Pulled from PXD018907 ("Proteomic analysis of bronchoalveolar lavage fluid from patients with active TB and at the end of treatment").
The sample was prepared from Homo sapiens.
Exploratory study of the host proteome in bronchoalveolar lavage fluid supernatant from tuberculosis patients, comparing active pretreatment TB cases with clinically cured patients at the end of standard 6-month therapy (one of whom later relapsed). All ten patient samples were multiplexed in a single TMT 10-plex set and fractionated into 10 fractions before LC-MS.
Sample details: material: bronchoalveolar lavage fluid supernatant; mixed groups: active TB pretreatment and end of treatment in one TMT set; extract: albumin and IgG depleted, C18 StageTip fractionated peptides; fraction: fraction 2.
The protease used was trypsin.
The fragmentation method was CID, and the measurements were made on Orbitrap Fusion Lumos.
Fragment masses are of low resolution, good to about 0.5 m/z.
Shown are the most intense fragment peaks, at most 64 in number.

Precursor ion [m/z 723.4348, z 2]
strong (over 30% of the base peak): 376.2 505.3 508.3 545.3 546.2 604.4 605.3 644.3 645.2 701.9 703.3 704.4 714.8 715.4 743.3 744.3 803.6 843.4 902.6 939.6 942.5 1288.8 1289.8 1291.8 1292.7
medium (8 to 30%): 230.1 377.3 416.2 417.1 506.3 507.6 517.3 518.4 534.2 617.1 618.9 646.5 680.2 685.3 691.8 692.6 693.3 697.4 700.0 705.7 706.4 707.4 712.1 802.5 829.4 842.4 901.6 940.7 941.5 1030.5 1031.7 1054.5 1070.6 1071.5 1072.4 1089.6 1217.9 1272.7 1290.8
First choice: (+229.16)-GEEVVVVEK(+229.16)
Confidence: very high
Modifications: a TMT 6/10/11-plex tag on the N-terminus and a TMT 6/10/11-plex tag on K9
Theoretical neutral mass: 1444.8543 Da
Precursor mass error: +0.5 ppm
Explained intensity: 33%
Protein: Apolipoprotein B receptor (APOBR, Q0VD83)
Taxon: Homo sapiens
Precursor neutral mass: 1444.855 Da
Residues whose order the peaks leave open: G1-E2
Labelled peaks:
y(1) +K(+229.16)	376.2
y(2) +E	505.3
y(3) +V	604.4
y(4) +V	703.3
y(5) +V	802.5
y(6) +V	901.6
y(7) +E	1030.5
b(2) +(+229.16)-GE	416.2
b(3) +E	545.3
b(4) +V	644.3
b(5) +V	743.3
b(6) +V	842.4
b(7) +V	941.5
b(8) +E	1070.6
a(3)	517.3
prec-H2O++	714.8
y(1) M+1	377.3